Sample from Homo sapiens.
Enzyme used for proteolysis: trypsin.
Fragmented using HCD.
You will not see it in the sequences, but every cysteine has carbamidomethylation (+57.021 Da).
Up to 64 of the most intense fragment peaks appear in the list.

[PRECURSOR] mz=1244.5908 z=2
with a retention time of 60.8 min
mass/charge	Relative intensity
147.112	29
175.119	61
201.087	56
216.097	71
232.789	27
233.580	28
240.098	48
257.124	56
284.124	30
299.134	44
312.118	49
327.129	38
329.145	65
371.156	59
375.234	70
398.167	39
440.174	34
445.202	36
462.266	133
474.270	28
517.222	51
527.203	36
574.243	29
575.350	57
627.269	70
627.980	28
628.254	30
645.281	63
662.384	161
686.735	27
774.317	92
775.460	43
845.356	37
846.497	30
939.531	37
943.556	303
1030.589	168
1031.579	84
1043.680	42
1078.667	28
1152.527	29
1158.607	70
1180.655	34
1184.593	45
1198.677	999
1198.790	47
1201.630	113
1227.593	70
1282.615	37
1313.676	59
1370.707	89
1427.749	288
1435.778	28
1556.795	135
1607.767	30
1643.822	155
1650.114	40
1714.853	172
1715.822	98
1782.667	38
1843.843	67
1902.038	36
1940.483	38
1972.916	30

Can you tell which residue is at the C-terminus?
Residue: arginine (R).

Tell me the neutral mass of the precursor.
2487.167 Da. Working: subtract the proton mass 1.00728 from the m/z, then multiply by 2.

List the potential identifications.
AETSQQEASEGGDPASPALSLSSLR (99%)

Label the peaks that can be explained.
y12 at 1198.677, y9 at 943.556, y15 at 1427.749, y18 at 1714.853, y10 at 1030.589, y6 at 662.384, y17 at 1643.822, y16 at 1556.795, y4 at 462.266, b7 at 774.317, y14 at 1370.707, int. SQ at 216.097, b6-H2O at 627.269, y3 at 375.234, int. QEA at 329.145, b6 at 645.281, y1 at 175.119, b4-H2O at 371.156, y5 at 575.350, int. QQ at 257.124, b2 at 201.087, b5 at 517.222, y7 at 775.460, int. GGDP at 327.129, b8 at 845.356, int. TSQQ at 445.202, y12-H2O at 1180.655, b3-H2O at 284.124, y8 at 846.497, b6-NH3 at 628.254